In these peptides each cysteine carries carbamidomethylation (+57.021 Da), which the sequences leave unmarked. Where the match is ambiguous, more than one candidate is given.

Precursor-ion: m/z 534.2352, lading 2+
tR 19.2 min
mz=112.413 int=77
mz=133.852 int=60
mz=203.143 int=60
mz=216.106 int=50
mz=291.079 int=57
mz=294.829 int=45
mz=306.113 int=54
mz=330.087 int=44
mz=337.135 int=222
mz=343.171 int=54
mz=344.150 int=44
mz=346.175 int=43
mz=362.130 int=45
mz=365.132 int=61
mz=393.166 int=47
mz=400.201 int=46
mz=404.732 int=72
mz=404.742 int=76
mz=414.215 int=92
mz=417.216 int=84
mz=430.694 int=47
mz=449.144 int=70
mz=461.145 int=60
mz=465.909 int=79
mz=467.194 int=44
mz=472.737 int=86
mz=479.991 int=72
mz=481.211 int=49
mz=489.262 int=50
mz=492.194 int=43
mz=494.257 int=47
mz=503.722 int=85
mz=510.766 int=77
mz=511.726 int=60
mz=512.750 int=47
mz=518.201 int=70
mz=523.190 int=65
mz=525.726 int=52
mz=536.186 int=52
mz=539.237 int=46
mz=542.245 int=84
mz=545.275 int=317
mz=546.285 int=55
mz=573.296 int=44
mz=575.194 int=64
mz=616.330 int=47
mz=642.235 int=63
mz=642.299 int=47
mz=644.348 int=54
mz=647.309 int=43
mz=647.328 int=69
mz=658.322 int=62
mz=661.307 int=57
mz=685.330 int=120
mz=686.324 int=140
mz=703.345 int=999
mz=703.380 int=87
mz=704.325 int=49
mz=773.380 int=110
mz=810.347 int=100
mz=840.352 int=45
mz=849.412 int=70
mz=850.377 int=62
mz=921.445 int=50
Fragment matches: none
Proposed sequence: no reliable match

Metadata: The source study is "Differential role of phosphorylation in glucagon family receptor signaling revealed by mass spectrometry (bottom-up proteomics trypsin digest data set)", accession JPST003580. Source organism: Homo sapiens. The enzyme used for digestion was trypsin.